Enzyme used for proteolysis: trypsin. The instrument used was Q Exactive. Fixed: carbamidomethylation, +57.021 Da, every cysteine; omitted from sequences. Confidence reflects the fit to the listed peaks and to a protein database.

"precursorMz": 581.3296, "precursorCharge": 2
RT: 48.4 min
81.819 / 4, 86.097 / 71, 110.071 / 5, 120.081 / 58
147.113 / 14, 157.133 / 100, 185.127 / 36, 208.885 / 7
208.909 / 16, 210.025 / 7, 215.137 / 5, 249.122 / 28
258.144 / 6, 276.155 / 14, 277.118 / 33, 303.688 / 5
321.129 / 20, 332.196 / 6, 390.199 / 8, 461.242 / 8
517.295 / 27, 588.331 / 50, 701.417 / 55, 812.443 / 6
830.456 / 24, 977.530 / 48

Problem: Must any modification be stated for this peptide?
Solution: Nope.

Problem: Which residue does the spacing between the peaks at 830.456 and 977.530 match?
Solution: That is a gap of 147.074, so it matches phenylalanine (F) (residue mass 147.068).

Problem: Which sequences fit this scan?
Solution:
1. AIFELAGALEK (secure)

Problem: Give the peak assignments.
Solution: {"y1": 147.113, "y2": 276.155, "y5": 517.295, "y6": 588.331, "y7": 701.417, "y8": 830.456, "y9": 977.530, "b2": 185.127, "b3": 332.196, "b4": 461.242, "y2-H2O": 258.144, "y8-H2O": 812.443, "a2": 157.133, "internal-FE-CO": 249.122, "internal-FE": 277.118, "internal-IFE": 390.199, "imm(L/I)": 86.097, "imm(F)": 120.081}

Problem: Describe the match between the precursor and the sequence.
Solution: The calculated m/z is 581.3293, so the error is +0.4 ppm.

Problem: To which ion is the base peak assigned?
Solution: The peak at m/z 157.133 is a2: the first 2 residues (AI), charge 1+, minus CO.

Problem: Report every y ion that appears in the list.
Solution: y1, y2, y5, y6, y7, y8 and y9.

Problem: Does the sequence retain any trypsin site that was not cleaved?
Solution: No missed sites.